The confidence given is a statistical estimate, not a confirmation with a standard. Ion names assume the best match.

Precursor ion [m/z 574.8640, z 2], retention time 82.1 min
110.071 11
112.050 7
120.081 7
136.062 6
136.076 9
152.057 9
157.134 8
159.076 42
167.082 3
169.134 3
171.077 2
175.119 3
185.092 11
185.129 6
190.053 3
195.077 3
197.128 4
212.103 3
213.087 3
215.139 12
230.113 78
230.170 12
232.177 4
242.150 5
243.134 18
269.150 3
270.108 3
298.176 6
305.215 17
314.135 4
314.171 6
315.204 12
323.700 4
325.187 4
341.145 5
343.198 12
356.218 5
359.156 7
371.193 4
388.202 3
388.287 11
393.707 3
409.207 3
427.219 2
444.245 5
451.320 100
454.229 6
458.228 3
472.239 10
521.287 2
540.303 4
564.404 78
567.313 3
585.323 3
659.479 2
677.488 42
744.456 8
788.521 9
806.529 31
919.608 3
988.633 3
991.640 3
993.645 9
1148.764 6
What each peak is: y1 +K[TMTpro] 451.320, y2 +L 564.404, y3 +L 677.488, y4 +E 806.529, y5 +L 919.608, b2 +TG 159.076, b3 +A 230.113, b4 +L 343.198, b5 +E 472.239, b6 +L 585.323, y3-H2O 659.479, y4-H2O 788.521, b3-H2O 212.103, b4-H2O 325.187, b5-H2O 454.229, b6-H2O 567.313, a4 315.204, a5 444.245, AL-CO internal 157.134, AL internal 185.129, LE-CO internal 215.139, GAL internal 242.150, LE internal 243.134, ALE internal 314.171, LEL internal 356.218, GALE internal 371.193, whole tag 305.215
Call: TGALELLK[TMTpro] - confident
Formula: C46[13C]7H94N10[15N]2O15
Theoretical neutral mass: 1147.7137 Da
Matched intensity: 73%
Bond coverage: 6 of 7
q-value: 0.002
Protein's organism: Rattus norvegicus
Observed mass: 1147.713 Da
Residues the ladder does not order: T1-G2

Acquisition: The analysed material came from Rattus norvegicus. Experimental condition: material: hippocampus; time: young adult (8 weeks old at start); extract: phosphopeptide enrichment; tmt mix: ethanol gavage and water gavage rats; fraction: 10. Proteolysis: trypsin. Run on Q Exactive HF.